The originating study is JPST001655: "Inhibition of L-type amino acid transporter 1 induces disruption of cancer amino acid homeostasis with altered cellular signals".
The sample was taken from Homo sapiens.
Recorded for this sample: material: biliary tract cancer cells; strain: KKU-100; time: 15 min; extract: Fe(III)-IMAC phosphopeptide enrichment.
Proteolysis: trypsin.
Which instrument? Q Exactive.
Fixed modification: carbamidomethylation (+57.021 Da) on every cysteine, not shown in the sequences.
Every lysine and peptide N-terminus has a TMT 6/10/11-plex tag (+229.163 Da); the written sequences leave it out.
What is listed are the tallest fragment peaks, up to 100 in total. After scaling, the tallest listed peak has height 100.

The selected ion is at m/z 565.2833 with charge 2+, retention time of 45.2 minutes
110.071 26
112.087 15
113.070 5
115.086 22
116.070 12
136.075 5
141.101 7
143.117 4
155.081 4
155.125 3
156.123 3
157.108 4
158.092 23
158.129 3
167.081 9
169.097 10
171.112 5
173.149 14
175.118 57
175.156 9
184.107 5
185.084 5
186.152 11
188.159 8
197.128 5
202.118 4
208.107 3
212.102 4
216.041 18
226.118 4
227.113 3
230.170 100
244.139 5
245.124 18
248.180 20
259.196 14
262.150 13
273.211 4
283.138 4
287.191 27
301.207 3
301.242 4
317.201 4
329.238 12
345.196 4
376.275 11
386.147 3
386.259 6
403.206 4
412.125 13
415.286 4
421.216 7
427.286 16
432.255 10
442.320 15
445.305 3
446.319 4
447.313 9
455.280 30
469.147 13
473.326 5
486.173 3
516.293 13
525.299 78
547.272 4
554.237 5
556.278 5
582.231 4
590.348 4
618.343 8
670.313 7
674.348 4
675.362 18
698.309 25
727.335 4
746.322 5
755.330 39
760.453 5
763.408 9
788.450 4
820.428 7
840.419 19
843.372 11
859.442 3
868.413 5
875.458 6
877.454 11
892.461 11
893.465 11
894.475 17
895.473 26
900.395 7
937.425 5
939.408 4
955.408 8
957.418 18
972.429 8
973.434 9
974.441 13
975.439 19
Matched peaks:
y1: 175.118
y2: 262.150
y4: 432.255
y6: 746.322
y7: 843.372
b1: 287.191
b3: 455.280
b4: 698.309
b5: 755.330
b6: 868.413
y1-H2O: 157.108
y1-NH3: 158.092
y2-H2O: 244.139
y2-NH3: 245.124
a1: 259.196
a3: 427.286
a4: 670.313
a5: 727.335
a6: 840.419
precursor-H3PO4^2+: 516.293
precursor-H2O^2+: 556.278
int PAY[+79.9663]: 412.125
int PAY[+79.9663]G: 469.147
int PAY[+79.9663]GL: 582.231
R-NH3 immonium: 112.087
Y immonium: 136.075
Y(ph) immonium: 216.041
tag ion: 230.170
First choice: GPAY[+79.9663]GLSR (0.99)
Modified residues: phosphorylation on Y4 | Elemental formula: C44[13C]4H78N12[15N]O16P | Theoretical neutral mass: 1128.5532 Da | Bond coverage: 7 of 7 | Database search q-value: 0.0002 | Organism: Homo sapiens | Observed mass: 1128.552 Da